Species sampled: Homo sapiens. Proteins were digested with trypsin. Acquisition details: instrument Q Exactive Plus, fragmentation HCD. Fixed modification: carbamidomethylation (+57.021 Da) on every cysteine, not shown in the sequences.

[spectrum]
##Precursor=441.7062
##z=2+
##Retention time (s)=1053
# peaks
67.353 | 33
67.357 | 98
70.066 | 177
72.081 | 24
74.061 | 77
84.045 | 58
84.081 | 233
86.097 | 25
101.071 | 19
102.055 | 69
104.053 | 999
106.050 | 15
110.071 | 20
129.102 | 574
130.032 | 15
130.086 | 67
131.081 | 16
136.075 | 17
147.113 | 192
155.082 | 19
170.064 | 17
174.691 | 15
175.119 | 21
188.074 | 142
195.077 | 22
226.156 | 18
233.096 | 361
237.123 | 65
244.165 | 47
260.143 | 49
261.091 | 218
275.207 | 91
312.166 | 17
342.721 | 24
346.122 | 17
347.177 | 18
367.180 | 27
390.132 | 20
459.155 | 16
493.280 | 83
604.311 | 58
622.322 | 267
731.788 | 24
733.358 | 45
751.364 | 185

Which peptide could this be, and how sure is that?
MEESMKK
ID confidence: 0.99
Next best: -

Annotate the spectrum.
[(147.113, "y(1)"), (275.207, "y(2)"), (493.280, "y(4)"), (622.322, "y(5)"), (751.364, "y(6)"), (261.091, "b(2)"), (390.132, "b(3)"), (129.102, "y(1)-18"), (130.086, "y(1)-17"), (604.311, "y(5)-18"), (733.358, "y(6)-18"), (367.180, "y(6)-18^2+"), (459.155, "b(4)-18"), (233.096, "a(2)"), (260.143, "int MK"), (346.122, "int EES"), (347.177, "int SMK"), (84.045, "immonium E-18"), (84.081, "immonium K-17"), (102.055, "immonium E"), (104.053, "immonium M")]

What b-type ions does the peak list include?
b2 and b3.

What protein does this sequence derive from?
Heterogeneous nuclear ribonucleoprotein M (HNRNPM, P52272), residues 121 to 127.